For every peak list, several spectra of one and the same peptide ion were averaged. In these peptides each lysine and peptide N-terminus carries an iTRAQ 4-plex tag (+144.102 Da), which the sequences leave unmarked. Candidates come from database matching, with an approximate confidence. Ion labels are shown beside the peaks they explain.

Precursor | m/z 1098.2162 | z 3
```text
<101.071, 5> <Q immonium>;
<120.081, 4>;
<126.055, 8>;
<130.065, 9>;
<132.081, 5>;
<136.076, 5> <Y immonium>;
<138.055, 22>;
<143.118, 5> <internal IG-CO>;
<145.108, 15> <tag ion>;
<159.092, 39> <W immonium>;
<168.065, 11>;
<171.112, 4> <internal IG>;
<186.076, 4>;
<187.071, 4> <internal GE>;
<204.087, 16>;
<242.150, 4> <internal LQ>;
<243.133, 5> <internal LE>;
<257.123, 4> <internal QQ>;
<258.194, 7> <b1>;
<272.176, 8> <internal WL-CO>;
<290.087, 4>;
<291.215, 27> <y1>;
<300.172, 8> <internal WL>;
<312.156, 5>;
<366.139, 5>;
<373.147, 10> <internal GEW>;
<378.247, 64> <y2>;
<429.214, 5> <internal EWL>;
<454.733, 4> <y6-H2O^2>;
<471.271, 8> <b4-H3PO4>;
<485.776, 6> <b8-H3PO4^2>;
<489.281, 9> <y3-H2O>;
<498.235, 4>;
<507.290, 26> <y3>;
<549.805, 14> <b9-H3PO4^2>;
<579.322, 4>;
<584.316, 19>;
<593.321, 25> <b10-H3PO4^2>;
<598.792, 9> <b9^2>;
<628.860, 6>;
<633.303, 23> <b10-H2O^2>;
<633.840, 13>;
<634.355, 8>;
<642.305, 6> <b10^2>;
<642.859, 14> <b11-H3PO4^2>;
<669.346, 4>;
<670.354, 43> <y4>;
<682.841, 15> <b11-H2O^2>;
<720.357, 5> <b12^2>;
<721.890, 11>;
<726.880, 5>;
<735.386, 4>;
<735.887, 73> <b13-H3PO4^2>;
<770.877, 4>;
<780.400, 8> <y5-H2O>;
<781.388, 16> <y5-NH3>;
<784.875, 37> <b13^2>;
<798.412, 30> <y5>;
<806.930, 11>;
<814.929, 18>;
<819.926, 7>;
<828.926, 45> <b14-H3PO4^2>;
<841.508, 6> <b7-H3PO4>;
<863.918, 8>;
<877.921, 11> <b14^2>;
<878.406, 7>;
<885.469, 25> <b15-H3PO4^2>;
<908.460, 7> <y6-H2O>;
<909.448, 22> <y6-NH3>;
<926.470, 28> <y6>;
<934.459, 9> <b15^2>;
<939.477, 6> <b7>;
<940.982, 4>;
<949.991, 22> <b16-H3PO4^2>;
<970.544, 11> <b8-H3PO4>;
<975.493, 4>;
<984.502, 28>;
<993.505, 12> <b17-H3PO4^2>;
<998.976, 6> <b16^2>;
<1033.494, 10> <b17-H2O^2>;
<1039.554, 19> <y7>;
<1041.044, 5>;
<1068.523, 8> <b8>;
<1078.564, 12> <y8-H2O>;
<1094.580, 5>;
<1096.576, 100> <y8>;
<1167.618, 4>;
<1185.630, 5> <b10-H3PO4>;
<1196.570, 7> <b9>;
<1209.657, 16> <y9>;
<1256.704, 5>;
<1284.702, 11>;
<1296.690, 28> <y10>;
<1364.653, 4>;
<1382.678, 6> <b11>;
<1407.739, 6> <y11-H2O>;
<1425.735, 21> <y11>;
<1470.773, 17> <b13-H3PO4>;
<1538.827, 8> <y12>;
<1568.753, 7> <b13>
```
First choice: ISGS[+79.9663]RTLEQSVGEWLESIGLQQYESK
Confidence: 45%
Alternative assignments: IS[+79.9663]GSRTLEQSVGEWLESIGLQQYESK, 40%; ISGSRT[+79.9663]LEQSVGEWLESIGLQQYESK, 10%
Localization is not certain.
Protein: Ankyrin repeat and SAM domain-containing protein 1A (Anks1a, P59672)
Taxon: Mus musculus

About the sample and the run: The sample comes from Mus musculus. Fragmentation technique: HCD.